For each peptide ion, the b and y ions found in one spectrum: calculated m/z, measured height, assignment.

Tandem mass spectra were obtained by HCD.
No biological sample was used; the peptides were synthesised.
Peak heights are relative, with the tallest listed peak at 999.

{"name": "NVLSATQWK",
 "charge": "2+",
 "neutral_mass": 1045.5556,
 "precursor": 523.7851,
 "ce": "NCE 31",
 "ions": [[147.113, 30, "y1"], [214.119, 410, "b2"], [327.203, 110, "b3"], [333.192, 160, "y2"], [461.251, 40, "y3"], [562.298, 110, "y4"], [633.336, 120, "y5"], [720.367, 569, "y6"], [833.452, 999, "y7"], [932.520, 10, "y8"]]}

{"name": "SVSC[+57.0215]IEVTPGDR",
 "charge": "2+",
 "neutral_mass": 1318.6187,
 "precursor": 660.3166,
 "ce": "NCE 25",
 "ions": [[175.119, 50, "y1"], [187.108, 250, "b2"], [274.140, 90, "b3"], [347.167, 30, "y3"], [434.170, 110, "b4"], [443.735, 20, "y8^2"], [444.220, 759, "y4"], [523.750, 130, "y9^2"], [545.268, 739, "y5"], [547.254, 90, "b5"], [567.266, 270, "y10^2"], [644.336, 470, "y6"], [676.297, 90, "b6"], [773.379, 999, "y7"], [775.365, 50, "b7"], [876.413, 50, "b8"], [886.463, 460, "y8"], [1046.494, 110, "y9"], [1133.526, 340, "y10"]]}

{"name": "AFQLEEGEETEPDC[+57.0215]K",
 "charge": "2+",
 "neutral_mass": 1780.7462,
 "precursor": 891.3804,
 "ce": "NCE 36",
 "ions": [[147.113, 30, "y1"], [219.113, 210, "b2"], [307.143, 629, "y2"], [347.171, 260, "b3"], [422.170, 110, "y3"], [460.255, 40, "b4"], [519.223, 999, "y4"], [589.298, 10, "b5"], [648.266, 50, "y5"], [749.313, 80, "y6"], [878.356, 60, "y7"], [1007.399, 20, "y8"], [1064.420, 80, "y9"], [1193.463, 50, "y10"], [1322.505, 50, "y11"], [1435.589, 20, "y12"]]}

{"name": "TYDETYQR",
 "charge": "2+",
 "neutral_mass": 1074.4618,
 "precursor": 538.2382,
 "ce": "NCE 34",
 "ions": [[175.119, 90, "y1"], [265.118, 110, "b2"], [303.178, 30, "y2"], [380.145, 50, "b3"], [466.241, 80, "y3"], [509.188, 10, "b4"], [567.289, 200, "y4"], [696.331, 280, "y5"], [811.358, 999, "y6"], [974.421, 80, "y7"]]}

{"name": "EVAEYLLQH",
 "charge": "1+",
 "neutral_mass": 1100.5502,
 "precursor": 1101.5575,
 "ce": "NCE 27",
 "ions": [[156.077, 430, "y1"], [229.118, 40, "b2"], [284.135, 390, "y2"], [300.155, 110, "b3"], [397.219, 719, "y3"], [429.198, 310, "b4"], [510.303, 430, "y4"], [592.261, 569, "b5"], [673.367, 310, "y5"], [705.345, 999, "b6"], [802.409, 140, "y6"], [818.429, 579, "b7"], [873.446, 180, "y7"], [946.488, 230, "b8"], [972.515, 40, "y8"]]}

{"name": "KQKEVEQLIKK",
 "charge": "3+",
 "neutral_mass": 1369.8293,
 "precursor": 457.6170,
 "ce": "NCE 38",
 "ions": [[147.113, 809, "y1"], [257.161, 285, "b2"], [275.208, 999, "y2"], [371.708, 95, "b6^2"], [385.256, 95, "b3"], [388.292, 381, "y3"], [501.376, 238, "y4"], [514.298, 95, "b4"], [613.367, 95, "b5"], [629.434, 95, "y5"], [742.409, 48, "b6"], [758.477, 95, "y6"], [870.468, 48, "b7"], [986.588, 48, "y8"]]}

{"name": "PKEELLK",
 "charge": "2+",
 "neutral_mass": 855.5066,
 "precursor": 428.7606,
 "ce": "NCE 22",
 "ions": [[147.113, 999, "y1"], [226.155, 160, "b2"], [260.197, 250, "y2"], [373.281, 130, "y3"], [484.240, 150, "b4"], [502.324, 340, "y4"], [597.324, 320, "b5"], [710.408, 190, "b6"]]}

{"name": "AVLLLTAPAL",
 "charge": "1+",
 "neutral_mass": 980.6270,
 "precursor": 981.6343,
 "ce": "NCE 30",
 "ions": [[171.113, 128, "b2"], [203.139, 42, "y2"], [284.197, 999, "b3"], [300.192, 755, "y3"], [371.229, 213, "y4"], [397.281, 765, "b4"], [472.277, 21, "y5"], [510.365, 213, "b5"], [585.361, 21, "y6"], [611.413, 159, "b6"], [682.450, 106, "b7"]]}

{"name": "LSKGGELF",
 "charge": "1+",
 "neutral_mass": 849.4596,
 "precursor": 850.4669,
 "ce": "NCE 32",
 "ions": [[201.123, 120, "b2"], [329.218, 170, "b3"], [386.240, 220, "b4"], [443.261, 170, "b5"], [572.304, 999, "b6"], [650.351, 819, "y6"], [685.388, 689, "b7"], [737.383, 330, "y7"]]}

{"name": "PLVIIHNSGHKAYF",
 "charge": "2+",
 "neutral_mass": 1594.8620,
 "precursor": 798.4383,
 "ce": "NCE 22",
 "ions": [[211.144, 80, "b2"], [310.213, 140, "b3"], [423.297, 180, "b4"], [528.282, 130, "y4"], [536.381, 130, "b5"], [598.849, 480, "b11^2"], [634.367, 749, "b12^2"], [673.440, 70, "b6"], [693.370, 80, "y12^2"], [715.899, 999, "b13^2"], [787.482, 80, "b7"], [809.394, 90, "y7"], [923.437, 70, "y8"], [1060.496, 190, "y9"], [1068.595, 90, "b10"], [1173.580, 120, "y10"], [1286.664, 90, "y11"]]}

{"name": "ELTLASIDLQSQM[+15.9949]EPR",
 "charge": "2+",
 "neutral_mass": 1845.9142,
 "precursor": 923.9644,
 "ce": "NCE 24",
 "ions": [[175.119, 30, "y1"], [243.134, 90, "b2"], [272.172, 539, "y2"], [344.182, 250, "b3"], [401.214, 190, "y3"], [457.266, 140, "b4"], [528.303, 330, "b5"], [548.250, 190, "y4"], [615.335, 200, "b6"], [660.317, 50, "y11^2"], [676.308, 170, "y5"], [695.835, 50, "y12^2"], [728.419, 70, "b7"], [752.377, 80, "y13^2"], [763.340, 759, "y6"], [802.901, 90, "y14^2"], [843.446, 170, "b8"], [891.399, 490, "y7"], [956.530, 90, "b9"], [1004.483, 310, "y8"], [1084.589, 70, "b10"], [1119.510, 999, "y9"], [1232.594, 370, "y10"], [1319.626, 739, "y11"], [1390.663, 300, "y12"], [1503.747, 20, "y13"], [1575.757, 30, "b14"]]}

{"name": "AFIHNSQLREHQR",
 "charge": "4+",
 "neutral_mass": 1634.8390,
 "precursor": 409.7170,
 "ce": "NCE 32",
 "ions": [[175.119, 220, "y1"], [219.113, 50, "b2"], [303.178, 30, "y2"], [419.736, 90, "y6^2"], [435.557, 999, "y10^3"], [440.236, 70, "y3"], [473.252, 110, "y11^3"], [483.765, 50, "y7^2"], [522.275, 60, "y12^3"], [527.281, 250, "y8^2"], [569.279, 50, "y4"], [583.299, 10, "b5"], [584.302, 929, "y9^2"], [652.832, 619, "y10^2"], [709.374, 30, "y11^2"]]}

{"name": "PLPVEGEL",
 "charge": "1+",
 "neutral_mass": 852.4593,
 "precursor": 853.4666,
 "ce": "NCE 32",
 "ions": [[132.102, 20, "y1"], [211.144, 310, "b2"], [261.145, 20, "y2"], [308.197, 180, "b3"], [318.166, 30, "y3"], [407.265, 90, "b4"], [447.209, 130, "y4"], [536.308, 90, "b5"], [593.329, 40, "b6"], [643.330, 999, "y6"], [722.372, 90, "b7"], [756.414, 90, "y7"]]}